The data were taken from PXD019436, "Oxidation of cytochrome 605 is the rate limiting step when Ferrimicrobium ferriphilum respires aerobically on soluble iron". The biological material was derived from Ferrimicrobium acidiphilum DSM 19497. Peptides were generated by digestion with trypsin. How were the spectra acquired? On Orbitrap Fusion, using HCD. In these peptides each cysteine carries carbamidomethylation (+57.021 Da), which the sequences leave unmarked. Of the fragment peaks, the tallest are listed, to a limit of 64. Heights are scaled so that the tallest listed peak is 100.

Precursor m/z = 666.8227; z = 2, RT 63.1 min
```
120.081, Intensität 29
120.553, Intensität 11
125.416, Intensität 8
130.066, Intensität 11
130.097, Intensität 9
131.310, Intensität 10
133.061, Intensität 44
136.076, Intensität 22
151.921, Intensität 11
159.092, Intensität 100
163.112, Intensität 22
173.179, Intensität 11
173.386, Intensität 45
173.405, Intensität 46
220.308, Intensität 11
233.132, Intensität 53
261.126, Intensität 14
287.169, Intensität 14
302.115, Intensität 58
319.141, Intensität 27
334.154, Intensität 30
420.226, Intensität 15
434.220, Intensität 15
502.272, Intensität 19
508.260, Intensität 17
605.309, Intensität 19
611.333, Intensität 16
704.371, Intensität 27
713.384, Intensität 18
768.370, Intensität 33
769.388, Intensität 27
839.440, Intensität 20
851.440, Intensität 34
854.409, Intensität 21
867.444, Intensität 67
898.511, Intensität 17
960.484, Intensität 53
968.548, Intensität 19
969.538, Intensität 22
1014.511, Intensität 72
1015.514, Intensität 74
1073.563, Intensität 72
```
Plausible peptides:
* YPQLHEVFWN (0.99)
Modifications: none; Precursor error: +0.7 ppm; Matched intensity: 55%; Cleavages seen: 6 of 9; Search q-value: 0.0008; Protein match: Superoxide dismutase [Ni] (sodN, A0A0D8FWJ3); Location: 158-167; Species: Ferrimicrobium acidiphilum; Measured neutral mass: 1331.631 Da; Residues the ladder does not order: Y1-P2, Q3-L4, H5-E6
Ion assignments:
```
120.081, Intensität 29 immonium F
120.553, Intensität 11 ?
125.416, Intensität 8 ?
130.066, Intensität 11 ?
130.097, Intensität 9 ?
131.310, Intensität 10 ?
133.061, Intensität 44 y1
136.076, Intensität 22 immonium Y
151.921, Intensität 11 ?
159.092, Intensität 100 immonium W
163.112, Intensität 22 ?
173.179, Intensität 11 ?
173.386, Intensität 45 ?
173.405, Intensität 46 ?
220.308, Intensität 11 ?
233.132, Intensität 53 a2
261.126, Intensität 14 b2
287.169, Intensität 14 ?
302.115, Intensität 58 y2-NH3
319.141, Intensität 27 y2
334.154, Intensität 30 internal-FW
420.226, Intensität 15 ?
434.220, Intensität 15 b7++
502.272, Intensität 19 b4
508.260, Intensität 17 ?
605.309, Intensität 19 internal-PQLHE
611.333, Intensität 16 ?
704.371, Intensität 27 ?
713.384, Intensität 18 ?
768.370, Intensität 33 b6
769.388, Intensität 27 ?
839.440, Intensität 20 a7
851.440, Intensität 34 ?
854.409, Intensität 21 ?
867.444, Intensität 67 b7
898.511, Intensität 17 ?
960.484, Intensität 53 ?
968.548, Intensität 19 ?
969.538, Intensität 22 ?
1014.511, Intensität 72 b8
1015.514, Intensität 74 b8 isotope
1073.563, Intensität 72 ?
```